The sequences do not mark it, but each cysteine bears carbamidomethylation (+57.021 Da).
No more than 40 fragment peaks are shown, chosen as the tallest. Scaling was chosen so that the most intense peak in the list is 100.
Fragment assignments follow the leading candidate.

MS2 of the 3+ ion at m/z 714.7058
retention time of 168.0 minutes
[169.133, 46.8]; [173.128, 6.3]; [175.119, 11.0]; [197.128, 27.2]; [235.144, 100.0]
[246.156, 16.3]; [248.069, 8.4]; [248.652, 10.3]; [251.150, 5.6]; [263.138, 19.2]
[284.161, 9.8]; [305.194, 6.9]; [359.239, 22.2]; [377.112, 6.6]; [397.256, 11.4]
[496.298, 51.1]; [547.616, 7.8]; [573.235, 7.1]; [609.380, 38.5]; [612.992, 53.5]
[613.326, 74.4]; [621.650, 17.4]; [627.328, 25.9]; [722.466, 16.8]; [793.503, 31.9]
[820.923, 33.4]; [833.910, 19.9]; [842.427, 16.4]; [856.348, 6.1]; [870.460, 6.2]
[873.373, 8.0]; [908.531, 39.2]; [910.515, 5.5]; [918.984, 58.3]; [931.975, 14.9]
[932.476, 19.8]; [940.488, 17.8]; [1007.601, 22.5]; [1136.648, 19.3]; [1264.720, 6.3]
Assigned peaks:
y16³⁺ 13C 613.326
y16²⁺ 918.984
y16³⁺ 612.992
y4 496.298
int VP-CO 169.133
y8 908.531
y5 609.380
y14²⁺ 820.923
y7 793.503
int VP 197.128
y9 1007.601
y3 359.239
y10 1136.648
y6 722.466
y2 246.156
y7²⁺ 397.256
y1 175.119
y4²⁺ 248.652
int PVS 284.161
int SC 248.069
int PVSCE 573.235
y5²⁺ 305.194
int SCE 377.112
y15²⁺ 870.460
int LH 251.150
Suggested sequence: [Carbamyl]-YVPVSCEKEVDALLHLAR
Confidence in the match: 99%
Also possible: none
Mods: carbamylation on the N-terminus
Chemical formula: C94H152N26O29S
From protein: Kinesin-like protein KIFC1 (KIFC1, Q9BW19)
Protein positions: 504-521
Species: Homo sapiens
Observed mass: 2141.096 Da

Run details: The sample material stems from Homo sapiens. Conditions of this sample: strain: LoVo. For digestion, trypsin was used. Ion dissociation was performed by HCD.